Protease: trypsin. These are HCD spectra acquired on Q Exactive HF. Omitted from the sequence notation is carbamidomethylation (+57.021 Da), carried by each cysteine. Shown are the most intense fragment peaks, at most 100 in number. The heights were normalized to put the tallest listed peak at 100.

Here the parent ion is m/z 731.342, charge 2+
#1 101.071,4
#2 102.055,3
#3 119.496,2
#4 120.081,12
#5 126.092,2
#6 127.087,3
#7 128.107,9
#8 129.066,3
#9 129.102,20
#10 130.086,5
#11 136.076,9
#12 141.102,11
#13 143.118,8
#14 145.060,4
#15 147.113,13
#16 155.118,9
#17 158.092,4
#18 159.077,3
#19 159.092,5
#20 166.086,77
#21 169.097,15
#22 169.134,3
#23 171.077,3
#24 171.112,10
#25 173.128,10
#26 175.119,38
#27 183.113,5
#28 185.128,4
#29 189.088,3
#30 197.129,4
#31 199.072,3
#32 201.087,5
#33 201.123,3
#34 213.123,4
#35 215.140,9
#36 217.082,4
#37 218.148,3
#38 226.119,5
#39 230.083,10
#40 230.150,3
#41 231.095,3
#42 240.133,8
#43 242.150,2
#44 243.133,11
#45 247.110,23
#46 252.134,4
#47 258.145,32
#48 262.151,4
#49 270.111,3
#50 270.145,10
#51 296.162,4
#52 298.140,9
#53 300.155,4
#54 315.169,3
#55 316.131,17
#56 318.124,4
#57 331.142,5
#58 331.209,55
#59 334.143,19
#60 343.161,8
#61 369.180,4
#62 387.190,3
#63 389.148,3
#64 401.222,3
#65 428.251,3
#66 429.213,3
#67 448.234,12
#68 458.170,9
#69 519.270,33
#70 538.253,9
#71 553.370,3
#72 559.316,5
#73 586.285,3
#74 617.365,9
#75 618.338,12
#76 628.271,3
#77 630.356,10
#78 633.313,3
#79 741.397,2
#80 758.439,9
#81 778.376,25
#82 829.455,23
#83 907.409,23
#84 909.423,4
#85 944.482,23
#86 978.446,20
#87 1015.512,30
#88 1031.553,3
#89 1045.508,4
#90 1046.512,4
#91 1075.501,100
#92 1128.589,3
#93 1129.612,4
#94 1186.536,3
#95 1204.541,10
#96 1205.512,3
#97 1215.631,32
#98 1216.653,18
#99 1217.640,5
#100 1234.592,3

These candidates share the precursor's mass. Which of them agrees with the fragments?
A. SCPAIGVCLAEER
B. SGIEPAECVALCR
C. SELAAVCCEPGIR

Answer: B, SGIEPAECVALCR.

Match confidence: very strong
Fragment assignments: 175.119 (y1 +R), 448.234 (y3 +LC), 519.270 (y4 +A), 618.338 (y5 +V), 778.376 (y6 +C), 907.409 (y7 +E), 978.446 (y8 +A), 1075.501 (y9 +P), 538.253 (y9++), 1204.541 (y10 +E), 145.060 (b2 +SG), 258.145 (b3 +I), 387.190 (b4 +E), 158.092 (y1-NH3), 318.124 (y2-NH3), 1186.536 (y10-H2O), 240.133 (b3-H2O), 369.180 (b4-H2O), 230.150 (a3), 298.140 (internal EPA), 300.155 (internal GIE), 331.142 (internal CVA), 389.148 (internal ECV), 458.170 (internal PAEC), 628.271 (internal PAECVA), 102.055 (imm(E))